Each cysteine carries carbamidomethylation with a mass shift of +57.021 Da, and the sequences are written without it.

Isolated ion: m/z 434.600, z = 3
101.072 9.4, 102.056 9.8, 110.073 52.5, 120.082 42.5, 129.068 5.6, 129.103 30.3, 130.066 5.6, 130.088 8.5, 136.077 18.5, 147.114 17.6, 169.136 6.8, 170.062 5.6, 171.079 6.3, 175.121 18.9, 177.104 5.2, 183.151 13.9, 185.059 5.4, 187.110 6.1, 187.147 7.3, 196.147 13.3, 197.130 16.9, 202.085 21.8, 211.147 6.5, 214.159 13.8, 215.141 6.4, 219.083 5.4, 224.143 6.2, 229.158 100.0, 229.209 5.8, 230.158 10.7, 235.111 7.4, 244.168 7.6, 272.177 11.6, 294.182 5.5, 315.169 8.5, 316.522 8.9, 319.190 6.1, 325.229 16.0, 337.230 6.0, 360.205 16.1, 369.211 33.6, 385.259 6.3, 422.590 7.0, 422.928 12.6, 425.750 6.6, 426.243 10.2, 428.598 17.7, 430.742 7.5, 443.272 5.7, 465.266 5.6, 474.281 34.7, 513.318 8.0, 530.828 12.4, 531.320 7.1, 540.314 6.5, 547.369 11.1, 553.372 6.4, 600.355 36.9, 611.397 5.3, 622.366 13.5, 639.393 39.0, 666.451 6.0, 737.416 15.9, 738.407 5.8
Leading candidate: QILPLHSQIPR, probability 0.99
Modifications: none; Bond coverage: 9 of 10; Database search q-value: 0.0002; Neutral mass: 1300.778 Da; Specificity: one end was not made by the enzyme; Order not shown by the fragments: Q1-I2
Ion assignments: {"a1": 101.072, "imm. H": 110.073, "y1": 175.121, "a2": 214.159, "b2-H2O": 224.143, "y2": 272.177, "y8+++": 316.522, "b3-H2O": 337.230, "y6-H2O++": 360.205, "y6++": 369.211, "y3": 385.259, "y7++": 425.750, "internal SQIP": 426.243, "precursor-H2O+++": 428.598, "y8-H2O++": 465.266, "y8++": 474.281, "y4": 513.318, "y9++": 530.828, "b5-H2O": 547.369, "y5": 600.355, "y6": 737.416}

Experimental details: Sample origin: Homo sapiens. Conditions of this sample: strain: HK-2; material: cells. Enzyme used for proteolysis: trypsin. Instrument = Q Exactive; fragmentation = HCD.